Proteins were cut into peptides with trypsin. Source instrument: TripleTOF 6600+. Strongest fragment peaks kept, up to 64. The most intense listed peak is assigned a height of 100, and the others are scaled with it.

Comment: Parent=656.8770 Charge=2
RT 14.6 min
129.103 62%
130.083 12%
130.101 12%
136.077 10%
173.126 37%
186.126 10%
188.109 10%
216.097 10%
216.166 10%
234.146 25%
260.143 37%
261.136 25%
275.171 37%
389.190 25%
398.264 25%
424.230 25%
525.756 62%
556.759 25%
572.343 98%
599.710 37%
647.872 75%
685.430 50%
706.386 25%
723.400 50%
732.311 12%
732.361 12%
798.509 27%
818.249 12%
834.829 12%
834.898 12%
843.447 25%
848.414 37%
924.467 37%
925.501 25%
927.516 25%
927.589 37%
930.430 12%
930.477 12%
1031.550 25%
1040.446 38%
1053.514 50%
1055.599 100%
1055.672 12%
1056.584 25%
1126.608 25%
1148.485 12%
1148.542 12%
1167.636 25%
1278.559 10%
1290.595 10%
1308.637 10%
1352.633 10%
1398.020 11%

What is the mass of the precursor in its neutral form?
The m/z less the proton mass (1.00728), all multiplied by 2, is 1311.739 Da.

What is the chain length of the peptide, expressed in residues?
The peptide has 11 residues.

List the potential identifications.
EKQELLPSIQK 0.99

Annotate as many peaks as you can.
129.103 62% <y1-H2O+>
130.083 12% <unassigned>
130.101 12% <unassigned>
136.077 10% <unassigned>
173.126 37% <unassigned>
186.126 10% <unassigned>
188.109 10% <unassigned>
216.097 10% <unassigned>
216.166 10% <unassigned>
234.146 25% <unassigned>
260.143 37% <unassigned>
261.136 25% <unassigned>
275.171 37% <y2+>
389.190 25% <unassigned>
398.264 25% <unassigned>
424.230 25% <unassigned>
525.756 62% <unassigned>
556.759 25% <unassigned>
572.343 98% <y5+>
599.710 37% <unassigned>
647.872 75% <precursor-H2O++>
685.430 50% <y6+>
706.386 25% <unassigned>
723.400 50% <b6-H2O+>
732.311 12% <unassigned>
732.361 12% <unassigned>
798.509 27% <y7+>
818.249 12% <unassigned>
834.829 12% <unassigned>
834.898 12% <unassigned>
843.447 25% <unassigned>
848.414 37% <unassigned>
924.467 37% <unassigned>
925.501 25% <b8+>
927.516 25% <unassigned>
927.589 37% <unassigned>
930.430 12% <unassigned>
930.477 12% <unassigned>
1031.550 25% <unassigned>
1040.446 38% <unassigned>
1053.514 50% <unassigned>
1055.599 100% <y9+>
1055.672 12% <unassigned>
1056.584 25% <unassigned>
1126.608 25% <unassigned>
1148.485 12% <unassigned>
1148.542 12% <unassigned>
1167.636 25% <unassigned>
1278.559 10% <unassigned>
1290.595 10% <unassigned>
1308.637 10% <unassigned>
1352.633 10% <unassigned>
1398.020 11% <unassigned>

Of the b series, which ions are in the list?
b8.